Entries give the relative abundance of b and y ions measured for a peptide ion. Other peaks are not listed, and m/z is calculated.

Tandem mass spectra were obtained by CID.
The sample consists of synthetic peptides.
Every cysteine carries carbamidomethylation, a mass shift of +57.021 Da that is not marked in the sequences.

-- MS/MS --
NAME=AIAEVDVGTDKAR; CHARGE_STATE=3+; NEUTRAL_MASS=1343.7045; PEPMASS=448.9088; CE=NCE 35
MZ,Height,annotation
185.128,8,b2
374.251,2,y3
431.225,3,y8^2
480.759,4,y9^2
545.280,5,y10^2
580.799,100,y11^2

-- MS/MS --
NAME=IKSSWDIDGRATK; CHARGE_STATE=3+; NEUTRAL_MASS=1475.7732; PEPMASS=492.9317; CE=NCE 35
MZ,Height,annotation
242.186,4,b2
266.664,11,y5^2
380.719,9,y7^2
531.272,2,y9^2
532.320,3,y5
574.788,7,y10^2
618.304,100,y11^2
647.347,3,y6
665.841,2,b12^2
682.352,13,y12^2
717.357,5,b6
760.431,1,y7
945.468,2,b8

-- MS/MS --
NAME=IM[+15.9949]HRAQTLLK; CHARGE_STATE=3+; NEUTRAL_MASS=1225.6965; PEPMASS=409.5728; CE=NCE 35
MZ,Height,annotation
130.602,5,y2^2
147.113,7,y1
260.197,3,y2
261.127,7,b2
277.647,4,b4^2
313.166,1,b5^2
373.281,2,y3
377.195,11,b6^2
398.186,8,b3
415.266,3,y7^2
427.719,11,b7^2
474.329,3,y4
483.796,100,y8^2
484.261,94,b8^2
540.803,31,b9^2
557.313,55,y9^2
602.387,1,y5
673.424,2,y6
967.514,2,b8

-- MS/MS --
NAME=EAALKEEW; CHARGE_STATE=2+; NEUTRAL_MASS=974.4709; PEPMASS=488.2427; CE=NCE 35
MZ,Height,annotation
201.087,3,b2
205.097,86,y1
272.124,4,b3
321.676,2,b6^2
334.140,9,y2
352.684,2,y5^2
385.208,8,b4
386.198,3,b7^2
388.203,16,y6^2
423.721,3,y7^2
463.182,15,y3
513.303,2,b5
591.277,100,y4
642.346,5,b6
704.361,13,y5
771.388,15,b7
775.398,17,y6

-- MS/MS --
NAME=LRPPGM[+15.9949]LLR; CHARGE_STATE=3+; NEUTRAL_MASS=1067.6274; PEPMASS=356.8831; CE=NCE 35
MZ,Height,annotation
175.119,24,y1
184.126,6,b3^2
201.147,8,y3^2
232.653,8,b4^2
261.163,22,b5^2
270.192,38,b2
274.665,27,y4^2
288.203,48,y2
303.176,22,y5^2
334.681,100,b6^2
351.702,18,y6^2
367.245,8,b3
391.223,19,b7^2
400.228,98,y7^2
401.287,81,y3
447.765,10,b8^2
464.298,3,b4
478.279,20,y8^2
521.319,23,b5
548.323,15,y4
605.344,9,y5
668.355,9,b6
702.397,2,y6

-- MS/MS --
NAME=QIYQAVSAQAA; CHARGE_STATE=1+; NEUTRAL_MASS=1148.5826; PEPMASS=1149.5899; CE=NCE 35
MZ,Height,annotation
405.213,1,b3
533.272,2,b4
546.288,2,y6
604.309,5,b5
617.325,2,y7
703.377,22,b6
745.384,5,y8
790.409,8,b7
861.446,35,b8
908.447,7,y9
989.505,54,b9
1060.542,100,b10

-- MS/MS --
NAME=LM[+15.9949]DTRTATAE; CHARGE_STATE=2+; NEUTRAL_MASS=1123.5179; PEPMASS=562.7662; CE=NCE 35
MZ,Height,annotation
219.098,26,y2
261.127,13,b2
320.145,17,y3
376.154,10,b3
391.182,4,y4
403.197,7,b7^2
432.707,11,y8^2
453.721,26,b8^2
477.201,9,b4
489.240,98,b9^2
492.230,13,y5
506.224,12,y9^2
633.302,18,b5
648.331,9,y6
734.350,11,b6
749.379,18,y7
805.387,60,b7
864.406,100,y8
906.435,72,b8
977.472,39,b9
1011.441,5,y9

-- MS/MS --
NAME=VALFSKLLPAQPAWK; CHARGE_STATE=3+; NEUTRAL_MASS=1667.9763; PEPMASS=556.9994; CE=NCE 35
MZ,Height,annotation
171.113,4,b2
284.197,5,b3
380.242,2,b7^2
399.219,47,y7^2
431.265,3,b4
436.784,11,b8^2
455.761,2,y8^2
485.310,2,b9^2
501.282,13,y4
518.297,1,b5
520.829,3,b10^2
576.350,4,y10^2
584.858,5,b11^2
619.866,17,y11^2
629.341,3,y5
646.392,1,b6
693.401,46,y12^2
700.378,3,y6
749.943,100,y13^2
759.476,15,b7
761.943,3,b14^2
785.461,14,y14^2
797.430,41,y7
872.560,27,b8

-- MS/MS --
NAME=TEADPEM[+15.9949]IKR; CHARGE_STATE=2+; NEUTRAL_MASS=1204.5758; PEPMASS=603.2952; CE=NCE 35
MZ,Height,annotation
231.098,23,b2
302.135,6,b3
303.214,4,y2
417.162,48,b4
452.731,6,y7^2
488.250,39,y8^2
552.771,5,y9^2
563.333,6,y4
643.257,2,b6
692.376,3,y5
789.429,100,y6
790.292,33,b7
903.376,3,b8
904.456,8,y7
975.493,12,y8

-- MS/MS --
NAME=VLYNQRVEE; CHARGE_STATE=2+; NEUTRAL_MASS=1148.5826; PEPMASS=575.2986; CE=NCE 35
MZ,Height,annotation
213.160,26,b2
277.103,11,y2
376.223,14,b3
387.691,4,y6^2
437.251,4,b7^2
469.222,61,y7^2
490.266,5,b4
501.772,74,b8^2
525.764,12,y8^2
532.273,17,y4
618.325,6,b5
660.331,17,y5
774.426,57,b6
873.494,42,b7
937.437,100,y7
1002.537,17,b8
1050.521,3,y8

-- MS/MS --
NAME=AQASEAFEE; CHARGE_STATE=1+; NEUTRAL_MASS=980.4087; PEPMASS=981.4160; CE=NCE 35
MZ,Height,annotation
424.171,3,y3
487.215,9,b5
495.209,4,y4
558.252,20,b6
624.251,8,y5
705.320,60,b7
711.283,13,y6
782.320,20,y7
834.363,100,b8

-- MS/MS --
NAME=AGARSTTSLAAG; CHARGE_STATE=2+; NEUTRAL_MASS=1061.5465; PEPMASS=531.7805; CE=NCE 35
MZ,Height,annotation
218.114,2,y3
418.230,2,y5
423.227,13,b9^2
432.233,1,y9^2
458.746,56,b10^2
467.751,2,y10^2
494.265,100,b11^2
544.284,1,b6
645.331,2,b7
732.363,2,b8
845.448,12,b9
916.485,13,b10

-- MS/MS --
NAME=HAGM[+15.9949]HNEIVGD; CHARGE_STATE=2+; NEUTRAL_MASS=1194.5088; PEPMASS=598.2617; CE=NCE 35
MZ,Height,annotation
209.103,2,b2
290.135,6,y3
332.635,2,b6^2
397.156,21,b7^2
403.219,2,y4
413.160,1,b4
453.698,68,b8^2
494.214,3,y9^2
503.232,100,b9^2
529.732,2,y10^2
532.261,31,y5
550.219,3,b5
664.262,2,b6
783.363,1,y7
793.305,5,b7
906.389,23,b8
987.420,3,y9
1005.457,1,b9
1058.457,1,y10

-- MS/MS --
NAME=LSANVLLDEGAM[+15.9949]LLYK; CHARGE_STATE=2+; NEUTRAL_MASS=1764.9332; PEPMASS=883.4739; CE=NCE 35
MZ,Height,annotation
272.160,2,b3
310.176,25,y2
386.203,4,b4
423.260,15,y3
470.744,2,y8^2
485.272,19,b5
528.258,4,y9^2
536.344,26,y4
598.356,16,b6
641.342,4,y11^2
683.380,20,y5
690.876,3,y12^2
711.440,20,b7
747.897,15,y13^2
754.417,22,y6
783.416,15,y14^2
811.438,57,y7
826.467,24,b8
940.481,35,y8
955.509,15,b9
1012.531,8,b10
1055.508,100,y9
1083.568,9,b11
1168.592,82,y10
1230.604,17,b12
1281.676,76,y11
1343.688,12,b13
1380.744,10,y12
1456.772,29,b14
1494.787,4,y13
1619.835,11,b15
1652.856,1,y15